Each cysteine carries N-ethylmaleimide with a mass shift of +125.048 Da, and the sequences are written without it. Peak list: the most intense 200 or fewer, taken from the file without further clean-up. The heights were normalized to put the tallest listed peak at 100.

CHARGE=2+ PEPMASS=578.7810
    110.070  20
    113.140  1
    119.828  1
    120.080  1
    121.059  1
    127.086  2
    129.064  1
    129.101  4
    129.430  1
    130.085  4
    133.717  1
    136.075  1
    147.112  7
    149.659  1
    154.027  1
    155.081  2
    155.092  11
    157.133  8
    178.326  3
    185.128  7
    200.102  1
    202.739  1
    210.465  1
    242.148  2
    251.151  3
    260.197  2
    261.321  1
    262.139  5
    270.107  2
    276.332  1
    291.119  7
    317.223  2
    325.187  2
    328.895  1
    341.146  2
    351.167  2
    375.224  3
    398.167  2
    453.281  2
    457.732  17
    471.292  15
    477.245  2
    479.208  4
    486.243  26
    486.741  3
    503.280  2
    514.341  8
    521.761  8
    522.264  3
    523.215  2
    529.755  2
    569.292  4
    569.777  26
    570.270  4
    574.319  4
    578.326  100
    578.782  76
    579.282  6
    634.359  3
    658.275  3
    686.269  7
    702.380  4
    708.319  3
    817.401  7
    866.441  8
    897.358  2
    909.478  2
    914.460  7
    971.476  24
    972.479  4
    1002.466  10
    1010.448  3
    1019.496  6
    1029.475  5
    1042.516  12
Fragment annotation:
  147.112 y1
  260.197 y2
  317.223 y3
  471.292 y5
  634.359 y6
  1019.496 y9
  523.215 b4
  686.269 b5
  897.358 b8
  1010.448 b9
  129.101 y1-H2O
  130.085 y1-NH3
  1002.466 y9-NH3
  658.275 a5
  569.777 p-H2O^2
  570.270 p-NH3^2
  578.782 p^2
  325.187 internal-PGGL
  110.070 imm(H)
  136.075 imm(Y)
  579.282 p^2+i
Possible sequences:
#1 HHTM[+15.9949]YPGGLK | 50%
#2 HH[+15.9949]TMYPGGLK | 45%
Neutral mass: 1155.547 Da

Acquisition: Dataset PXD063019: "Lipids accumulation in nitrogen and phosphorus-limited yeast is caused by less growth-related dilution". Organisms in this study: Yarrowia lipolytica and Rhodotorula toruloides. Conditions of this sample: strain: IFO0880; material: cells; method: label-free data-dependent acquisition, Orbitrap Fusion Lumos. Cleavage enzyme: trypsin. Fragmentation type: HCD.